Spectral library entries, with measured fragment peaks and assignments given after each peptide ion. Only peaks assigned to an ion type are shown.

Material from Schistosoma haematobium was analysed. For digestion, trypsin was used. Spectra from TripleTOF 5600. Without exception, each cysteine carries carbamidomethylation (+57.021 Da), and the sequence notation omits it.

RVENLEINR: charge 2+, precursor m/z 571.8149
86.10 58 immonium L/I
112.09 25 immonium R-NH3
175.12 75 y1
239.15 19 b2-NH3
368.19 23 b3-NH3
385.22 31 b3
402.24 27 y3
482.24 18 b4-NH3
499.26 40 b4
584.35 29 a5
595.31 19 b5-NH3
612.35 19 b5
644.37 23 y5
713.39 45 a6
724.36 21 b6-NH3
741.39 100 b6
758.41 44 y6
826.47 22 a7
854.47 19 b7
887.47 31 y7
986.53 37 y8
How sure: 99%

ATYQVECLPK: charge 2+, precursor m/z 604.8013
86.10 22 immonium L/I
129.10 17 y1-H2O
136.08 69 immonium Y
145.10 15 a2
226.16 14 y2-H2O
244.17 100 y2
290.08 14 int(EC)
292.13 27 int(YQ)
318.14 32 b3-H2O
357.18 20 int(QVE)
357.25 15 y3
389.15 19 int(VEC)
464.22 19 b4
517.28 31 y4
646.32 56 y5
745.39 81 y6
855.45 15 y7-H2O
856.42 51 y7-NH3
873.46 41 y7
1036.51 51 y8
How sure: 99%